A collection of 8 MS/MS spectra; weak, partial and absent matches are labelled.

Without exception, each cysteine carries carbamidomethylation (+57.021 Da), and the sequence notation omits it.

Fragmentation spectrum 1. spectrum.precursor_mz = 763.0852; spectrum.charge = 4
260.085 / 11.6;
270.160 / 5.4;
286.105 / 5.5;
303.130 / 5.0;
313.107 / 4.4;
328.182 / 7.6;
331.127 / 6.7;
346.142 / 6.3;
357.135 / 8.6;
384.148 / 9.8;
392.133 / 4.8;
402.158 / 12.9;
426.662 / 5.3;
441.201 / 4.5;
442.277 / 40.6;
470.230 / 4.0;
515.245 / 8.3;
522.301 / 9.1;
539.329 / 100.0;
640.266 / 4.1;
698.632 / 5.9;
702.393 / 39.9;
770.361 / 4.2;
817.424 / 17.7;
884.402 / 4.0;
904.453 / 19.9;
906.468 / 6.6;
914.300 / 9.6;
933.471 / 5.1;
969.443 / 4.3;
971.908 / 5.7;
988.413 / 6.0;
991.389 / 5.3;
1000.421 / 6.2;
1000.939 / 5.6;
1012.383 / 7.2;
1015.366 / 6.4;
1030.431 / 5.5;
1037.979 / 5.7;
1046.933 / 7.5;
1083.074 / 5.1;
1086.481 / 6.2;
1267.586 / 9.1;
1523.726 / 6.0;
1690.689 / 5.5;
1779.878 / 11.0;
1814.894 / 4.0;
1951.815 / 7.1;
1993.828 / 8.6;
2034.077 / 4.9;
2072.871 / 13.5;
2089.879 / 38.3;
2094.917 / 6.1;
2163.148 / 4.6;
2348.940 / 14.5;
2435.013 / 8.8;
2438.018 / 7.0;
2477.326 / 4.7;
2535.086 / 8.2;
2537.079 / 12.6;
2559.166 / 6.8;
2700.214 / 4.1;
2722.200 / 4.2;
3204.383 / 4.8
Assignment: SGDAAIVDMVP[Oxidation]GKPMCVESFSDYPPLGR and a calcium ion in place of two protons (+37.947 Da), position not fixed by the fragments
Est. probability: 30%
Competing matches: none
Measured neutral mass: 3048.312 Da
Peak labels:
- b3+, 260.085
- a4+, 303.130
- b4+, 331.127
- b5-H2O+, 384.148
- b5+, 402.158
- y4+, 442.277
- b6+, 515.245
- y5-NH3+, 522.301
- y5+, 539.329
- y6+, 702.393
- y7+, 817.424
- y8+, 904.453
- b19-NH3++, 991.389
- y11+, 1267.586
- y22+, 2535.086

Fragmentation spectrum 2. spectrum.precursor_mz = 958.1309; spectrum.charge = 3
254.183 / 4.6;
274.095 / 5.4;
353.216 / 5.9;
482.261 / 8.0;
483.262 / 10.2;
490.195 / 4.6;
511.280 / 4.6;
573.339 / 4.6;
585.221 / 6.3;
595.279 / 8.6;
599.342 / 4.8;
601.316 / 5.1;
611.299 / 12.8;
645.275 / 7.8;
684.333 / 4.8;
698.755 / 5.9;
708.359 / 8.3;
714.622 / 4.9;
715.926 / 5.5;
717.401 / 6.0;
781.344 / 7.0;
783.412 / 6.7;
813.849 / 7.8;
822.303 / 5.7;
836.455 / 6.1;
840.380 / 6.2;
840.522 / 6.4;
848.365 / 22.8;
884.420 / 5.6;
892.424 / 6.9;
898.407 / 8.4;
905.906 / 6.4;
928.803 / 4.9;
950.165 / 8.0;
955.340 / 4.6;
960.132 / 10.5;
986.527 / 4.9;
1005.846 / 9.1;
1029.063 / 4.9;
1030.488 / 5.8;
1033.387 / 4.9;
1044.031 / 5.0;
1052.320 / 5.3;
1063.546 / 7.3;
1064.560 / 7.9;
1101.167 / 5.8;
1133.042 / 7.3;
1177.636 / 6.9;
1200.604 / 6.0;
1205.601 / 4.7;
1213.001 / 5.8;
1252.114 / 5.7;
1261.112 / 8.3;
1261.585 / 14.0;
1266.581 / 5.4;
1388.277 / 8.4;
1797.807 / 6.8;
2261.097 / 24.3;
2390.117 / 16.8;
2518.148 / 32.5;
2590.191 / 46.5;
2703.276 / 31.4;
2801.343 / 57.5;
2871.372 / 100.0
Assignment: APLAEEWDYMTMKELLDKICWTK picked at isotope +1
Est. probability: 50%
Competing matches: none
Measured neutral mass: 2871.371 Da (M+1 peak)
Peak labels:
- a3+, 254.183
- b4+, 353.216
- b5+, 482.261
- b6+, 611.299
- y11++, 717.401
- b14++, 848.365
- y8+, 1063.546
- y17+, 2261.097
- y18+, 2390.117
- y20+, 2590.191
- y21+, 2703.276
- precursor+, 2871.372

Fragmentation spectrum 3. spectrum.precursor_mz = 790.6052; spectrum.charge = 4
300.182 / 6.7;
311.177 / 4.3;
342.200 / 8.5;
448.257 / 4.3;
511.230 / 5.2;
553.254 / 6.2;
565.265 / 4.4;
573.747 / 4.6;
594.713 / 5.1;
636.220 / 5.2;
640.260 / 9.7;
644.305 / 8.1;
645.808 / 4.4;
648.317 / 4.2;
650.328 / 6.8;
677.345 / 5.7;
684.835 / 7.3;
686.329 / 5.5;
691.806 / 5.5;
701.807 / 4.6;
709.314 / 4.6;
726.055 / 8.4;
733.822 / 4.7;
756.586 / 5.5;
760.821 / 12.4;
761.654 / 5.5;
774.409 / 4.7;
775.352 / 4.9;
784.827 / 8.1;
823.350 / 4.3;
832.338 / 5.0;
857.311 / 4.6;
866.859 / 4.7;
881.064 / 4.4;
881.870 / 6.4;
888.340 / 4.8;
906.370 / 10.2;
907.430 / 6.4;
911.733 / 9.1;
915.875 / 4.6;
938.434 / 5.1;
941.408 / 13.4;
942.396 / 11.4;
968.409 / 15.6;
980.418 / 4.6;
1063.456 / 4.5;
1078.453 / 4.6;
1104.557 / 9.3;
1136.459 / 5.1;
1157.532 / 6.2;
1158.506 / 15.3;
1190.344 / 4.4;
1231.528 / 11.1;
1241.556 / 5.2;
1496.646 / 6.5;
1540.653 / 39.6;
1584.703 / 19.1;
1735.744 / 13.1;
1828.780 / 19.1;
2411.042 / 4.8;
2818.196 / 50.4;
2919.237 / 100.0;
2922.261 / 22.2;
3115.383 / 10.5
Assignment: [Delta:H(2)C(2)]-TLTSGGHAEHEGKPYCNHPCYSAMFGPK
Est. probability: 30%
Competing matches: none
Measured neutral mass: 3158.392 Da
Peak labels:
- b3+, 342.200
- y4+, 448.257
- y6+, 650.328
- y13++, 784.827
- y15-NH3++, 906.370
- y18-NH3++, 1063.456
- y10+, 1157.532
- y21-H2O++, 1231.528
- y15+, 1828.780
- y25+, 2818.196
- y26+, 2919.237

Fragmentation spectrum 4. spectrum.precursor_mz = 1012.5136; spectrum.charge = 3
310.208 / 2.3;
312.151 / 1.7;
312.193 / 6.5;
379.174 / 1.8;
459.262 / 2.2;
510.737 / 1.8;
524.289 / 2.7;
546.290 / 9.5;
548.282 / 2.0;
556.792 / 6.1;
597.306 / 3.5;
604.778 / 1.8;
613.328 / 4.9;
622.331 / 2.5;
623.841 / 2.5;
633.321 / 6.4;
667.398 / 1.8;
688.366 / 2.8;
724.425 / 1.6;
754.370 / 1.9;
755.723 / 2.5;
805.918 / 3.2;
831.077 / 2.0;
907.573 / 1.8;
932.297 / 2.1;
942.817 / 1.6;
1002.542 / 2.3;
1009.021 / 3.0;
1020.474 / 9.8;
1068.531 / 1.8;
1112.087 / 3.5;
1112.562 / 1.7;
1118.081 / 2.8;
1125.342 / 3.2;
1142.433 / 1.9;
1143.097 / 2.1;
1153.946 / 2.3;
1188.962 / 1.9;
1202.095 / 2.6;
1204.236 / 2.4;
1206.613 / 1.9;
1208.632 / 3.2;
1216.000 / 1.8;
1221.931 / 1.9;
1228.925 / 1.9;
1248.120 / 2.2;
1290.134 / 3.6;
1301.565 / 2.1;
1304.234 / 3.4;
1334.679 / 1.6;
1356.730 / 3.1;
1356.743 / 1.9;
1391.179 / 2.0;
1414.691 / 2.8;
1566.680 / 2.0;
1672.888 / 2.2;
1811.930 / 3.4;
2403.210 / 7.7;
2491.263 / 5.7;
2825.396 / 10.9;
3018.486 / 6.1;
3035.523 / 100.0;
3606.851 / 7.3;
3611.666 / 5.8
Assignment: PITFSSPADITILLDSSASVGSHNFETTK
Est. probability: 90%
Competing matches: none
Formula: C134H211N33O47
Bond coverage: 9 of 28
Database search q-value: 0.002
Measured neutral mass: 3034.519 Da
Peak labels:
- b3+, 312.193
- b4+, 459.262
- y9++, 510.737
- b5+, 546.290
- b6+, 633.321
- y9+, 1020.474
- b11-H2O+, 1112.562
- y21++, 1118.081
- y23++, 1202.095
- b13+, 1356.743
- y15+, 1566.680
- b18-H2O+, 1811.930
- y23+, 2403.210
- y27+, 2825.396
- precursor+, 3035.523

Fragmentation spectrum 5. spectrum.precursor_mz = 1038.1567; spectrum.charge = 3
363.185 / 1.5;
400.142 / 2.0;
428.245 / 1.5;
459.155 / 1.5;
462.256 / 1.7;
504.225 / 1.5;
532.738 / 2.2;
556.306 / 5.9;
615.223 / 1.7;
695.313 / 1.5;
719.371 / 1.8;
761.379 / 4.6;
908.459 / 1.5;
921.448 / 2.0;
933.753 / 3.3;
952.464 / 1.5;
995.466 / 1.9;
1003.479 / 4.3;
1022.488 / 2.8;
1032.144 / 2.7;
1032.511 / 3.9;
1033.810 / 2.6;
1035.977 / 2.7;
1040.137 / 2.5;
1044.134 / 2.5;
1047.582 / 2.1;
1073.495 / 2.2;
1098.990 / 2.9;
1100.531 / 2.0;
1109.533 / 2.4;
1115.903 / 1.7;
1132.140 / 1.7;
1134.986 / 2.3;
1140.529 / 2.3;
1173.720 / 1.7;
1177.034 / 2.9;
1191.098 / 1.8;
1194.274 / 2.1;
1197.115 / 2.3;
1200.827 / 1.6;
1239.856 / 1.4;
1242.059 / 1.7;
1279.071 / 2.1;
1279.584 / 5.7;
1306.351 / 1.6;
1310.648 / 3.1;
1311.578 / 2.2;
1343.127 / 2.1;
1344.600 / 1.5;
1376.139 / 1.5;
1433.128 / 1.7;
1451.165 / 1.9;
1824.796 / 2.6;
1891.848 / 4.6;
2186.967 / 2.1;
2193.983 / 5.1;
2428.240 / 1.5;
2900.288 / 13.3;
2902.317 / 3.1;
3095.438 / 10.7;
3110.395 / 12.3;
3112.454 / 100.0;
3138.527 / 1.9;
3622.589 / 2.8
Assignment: VITNQYNSPTGLYSSENISNFNNAVESK with a sodium ion in place of a proton (+21.982 Da) (unlocalised)
Est. probability: 40%
Competing matches: none
Measured neutral mass: 3111.448 Da
Peak labels:
- y3+, 363.185
- b4+, 428.245
- y4+, 462.256
- b5+, 556.306
- b6+, 719.371
- y7+, 761.379
- y8+, 908.459
- y25+++, 933.753
- y9+, 1022.488
- precursor-H2O+++, 1032.144
- b10-H2O+, 1100.531
- y10+, 1109.533
- y21++, 1140.529
- y23++, 1279.071
- y24++, 1343.127
- y16+, 1824.796
- b20-H2O+, 2186.967
- y26+, 2900.288
- precursor+, 3112.454

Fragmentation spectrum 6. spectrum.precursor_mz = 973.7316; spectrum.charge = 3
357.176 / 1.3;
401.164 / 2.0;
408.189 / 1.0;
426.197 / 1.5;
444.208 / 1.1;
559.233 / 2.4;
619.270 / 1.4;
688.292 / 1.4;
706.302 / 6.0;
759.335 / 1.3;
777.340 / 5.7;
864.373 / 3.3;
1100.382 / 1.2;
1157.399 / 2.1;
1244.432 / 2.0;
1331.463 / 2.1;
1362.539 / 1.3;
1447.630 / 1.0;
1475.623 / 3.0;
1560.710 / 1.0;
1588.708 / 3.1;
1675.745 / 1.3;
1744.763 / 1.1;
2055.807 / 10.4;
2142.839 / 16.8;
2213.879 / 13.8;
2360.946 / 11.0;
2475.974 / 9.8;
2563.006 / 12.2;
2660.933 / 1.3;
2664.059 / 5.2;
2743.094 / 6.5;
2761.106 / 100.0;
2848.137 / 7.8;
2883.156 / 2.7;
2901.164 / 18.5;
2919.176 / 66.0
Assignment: ASPTSDFASPTYDLISSGCCQDETCK + a sodium ion in place of a proton (+21.982 Da) (site open)
Est. probability: 90%
Competing matches: none
Measured neutral mass: 2918.173 Da
Peak labels:
- b4+, 357.176
- PTSD internal, 401.164
- y3+, 408.189
- b5-H2O+, 426.197
- b5+, 444.208
- b6+, 559.233
- PTSDFA internal, 619.270
- b7-H2O+, 688.292
- b7+, 706.302
- b8-H2O+, 759.335
- b8+, 777.340
- b9+, 864.373
- y8+, 1100.382
- y9+, 1157.399
- y10+, 1244.432
- y11+, 1331.463
- b13+, 1362.539
- a14+, 1447.630
- b14+, 1475.623
- a15+, 1560.710
- b15+, 1588.708
- b16+, 1675.745
- b17-H2O+, 1744.763
- y17+, 2055.807
- y18+, 2142.839
- y19+, 2213.879
- y20+, 2360.946
- y21+, 2475.974
- y22+, 2563.006
- y23+, 2664.059
- y24-H2O+, 2743.094
- y24+, 2761.106
- y25+, 2848.137
- precursor+, 2919.176

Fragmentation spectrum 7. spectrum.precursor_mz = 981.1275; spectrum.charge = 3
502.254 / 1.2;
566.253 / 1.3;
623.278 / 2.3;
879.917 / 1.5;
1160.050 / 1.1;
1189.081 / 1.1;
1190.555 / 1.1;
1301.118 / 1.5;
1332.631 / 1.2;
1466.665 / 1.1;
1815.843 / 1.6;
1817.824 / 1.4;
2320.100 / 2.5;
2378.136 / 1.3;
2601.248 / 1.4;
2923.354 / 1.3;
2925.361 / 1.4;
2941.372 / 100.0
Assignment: GPEGPQGPP[Oxidation]GHVGP[Oxidation]P[Oxidation]GPDECEILDIIMK
Est. probability: 30%
Competing matches: none
Measured neutral mass: 2940.361 Da
Peak labels:
- b6+, 566.253
- b7+, 623.278
- y15++, 879.917
- y21++, 1160.050
- y24++, 1301.118
- b26++, 1332.631
- b16+, 1466.665
- y16+, 1815.843
- y24+, 2601.248
- precursor+, 2941.372

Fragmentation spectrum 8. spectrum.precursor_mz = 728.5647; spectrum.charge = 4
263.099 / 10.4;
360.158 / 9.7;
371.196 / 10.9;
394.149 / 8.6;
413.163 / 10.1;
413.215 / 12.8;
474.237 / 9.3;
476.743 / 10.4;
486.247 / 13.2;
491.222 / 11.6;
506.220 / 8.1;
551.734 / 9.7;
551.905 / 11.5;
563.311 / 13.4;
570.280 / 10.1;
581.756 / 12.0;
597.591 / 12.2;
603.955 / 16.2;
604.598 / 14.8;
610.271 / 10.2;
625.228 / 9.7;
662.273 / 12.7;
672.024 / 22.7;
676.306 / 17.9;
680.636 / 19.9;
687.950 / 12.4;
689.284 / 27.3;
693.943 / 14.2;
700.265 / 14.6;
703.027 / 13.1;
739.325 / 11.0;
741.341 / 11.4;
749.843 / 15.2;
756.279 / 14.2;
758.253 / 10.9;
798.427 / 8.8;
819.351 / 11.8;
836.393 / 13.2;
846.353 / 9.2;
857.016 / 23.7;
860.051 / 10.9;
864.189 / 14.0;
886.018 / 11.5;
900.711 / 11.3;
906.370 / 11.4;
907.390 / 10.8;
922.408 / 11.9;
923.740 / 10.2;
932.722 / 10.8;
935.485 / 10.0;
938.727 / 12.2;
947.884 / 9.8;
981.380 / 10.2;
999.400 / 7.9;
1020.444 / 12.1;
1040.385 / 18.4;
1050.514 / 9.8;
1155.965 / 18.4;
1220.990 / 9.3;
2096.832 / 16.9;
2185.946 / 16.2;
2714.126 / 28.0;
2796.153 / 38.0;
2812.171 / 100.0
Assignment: no peptide assigned
Measured neutral mass: 2910.230 Da

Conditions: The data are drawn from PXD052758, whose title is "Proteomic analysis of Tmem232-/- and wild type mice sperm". This sample is of Mus musculus origin. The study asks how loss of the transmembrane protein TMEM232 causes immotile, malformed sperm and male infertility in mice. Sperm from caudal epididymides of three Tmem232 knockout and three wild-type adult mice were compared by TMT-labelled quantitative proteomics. For digestion, trypsin was used. Acquisition was done on timsTOF Pro. These are deconvoluted peaks, so an ion of higher charge, the precursor included, can appear at its 1+ m/z.